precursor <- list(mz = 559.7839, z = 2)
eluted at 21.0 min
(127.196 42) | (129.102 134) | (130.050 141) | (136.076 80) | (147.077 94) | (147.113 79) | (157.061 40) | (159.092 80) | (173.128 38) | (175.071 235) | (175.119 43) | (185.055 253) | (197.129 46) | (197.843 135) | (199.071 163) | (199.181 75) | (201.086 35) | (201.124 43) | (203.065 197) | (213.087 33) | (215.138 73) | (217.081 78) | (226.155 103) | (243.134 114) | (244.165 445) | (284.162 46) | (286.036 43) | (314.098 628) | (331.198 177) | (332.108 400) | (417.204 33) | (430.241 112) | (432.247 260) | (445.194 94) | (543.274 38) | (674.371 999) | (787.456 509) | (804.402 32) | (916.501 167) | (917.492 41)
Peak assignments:
ion	m/z
y1 +K	147.113
y2 +P	244.165
y3 +S	331.198
y4 +T	432.247
y6 +IE	674.371
y7 +I	787.456
y8 +E	916.501
b2 +DS	203.065
b3 +E	332.108
b4 +I	445.194
y1-18	129.102
y2-18	226.155
y5-18	543.274
b2-18	185.055
b3-18	314.098
a2	175.071
int SE-18	199.071
int EI-28	215.138
int SE	217.081
int EI	243.134
Proposed peptide: DSEIIETSPK, 0.99
PTMs: none
Explained intensity: 81%
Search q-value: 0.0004
Precursor neutral mass: 1117.553 Da
Residues whose order the peaks leave open: D1-S2, I5-E6

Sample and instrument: Cleavage enzyme: trypsin. For these spectra the fragmentation method was HCD.